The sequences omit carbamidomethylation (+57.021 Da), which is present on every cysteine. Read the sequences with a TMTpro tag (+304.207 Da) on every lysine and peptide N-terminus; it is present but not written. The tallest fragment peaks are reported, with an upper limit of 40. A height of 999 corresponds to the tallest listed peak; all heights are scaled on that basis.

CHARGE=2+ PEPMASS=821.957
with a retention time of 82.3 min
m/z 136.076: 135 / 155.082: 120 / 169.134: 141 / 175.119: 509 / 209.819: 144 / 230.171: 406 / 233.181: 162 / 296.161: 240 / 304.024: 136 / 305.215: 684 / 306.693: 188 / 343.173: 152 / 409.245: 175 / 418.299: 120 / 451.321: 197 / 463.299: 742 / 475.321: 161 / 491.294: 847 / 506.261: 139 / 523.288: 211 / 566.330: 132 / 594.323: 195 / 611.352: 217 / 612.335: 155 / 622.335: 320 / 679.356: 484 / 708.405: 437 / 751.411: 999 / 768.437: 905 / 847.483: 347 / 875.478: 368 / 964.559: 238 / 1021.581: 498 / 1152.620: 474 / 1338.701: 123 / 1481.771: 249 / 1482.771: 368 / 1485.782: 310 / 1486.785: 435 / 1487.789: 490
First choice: WMGPVPPTLNAR
Chance of being right: 0.90
Runners-up: nothing close
Calculated monoisotopic mass: 1641.8986 Da
Explained intensity: 64%
Bonds covered: 5 of 11
From protein: Glutathione S-transferase kappa 1 (Gstk1, P24473)
Location: 214-225
Peak labels: y1 +R = 175.119; y7 = 768.437; y9 +PV = 964.559; y10 +G = 1021.581; y11 +M = 1152.620; b1 +W = 491.294; b2 +M = 622.335; b3 +G = 679.356; b5 +PV = 875.478; y3-17 = 343.173; y7-17 = 751.411; a1 = 463.299; a5 = 847.483; internal-GP = 155.082; internal-PPT = 296.161; internal-PPTL = 409.245; internal-PPTLN = 523.288; internal-PPTLNA = 594.323; tag ion = 305.215

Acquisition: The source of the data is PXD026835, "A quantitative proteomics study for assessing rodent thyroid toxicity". The sample was prepared from Rattus norvegicus. Male Wistar rats were fed the direct thyroid toxicant propylthiouracil or the indirect toxicant phenytoin at two doses for 2 or 4 weeks, or 4 weeks plus 2 weeks recovery, with vehicle-diet controls, to study thyroid toxicity by multi-omics. Liver and thyroid proteomes were measured in TMTpro 16-plex mixes, each combining treatment groups, controls and a pooled reference. The runs here are the two fractions of one liver TMT mix. Experimental condition: strain: Wistar (RjHan:WI), male; material: liver; fraction: 1. Proteins were proteolysed with trypsin. These are HCD spectra acquired on Q Exactive HF.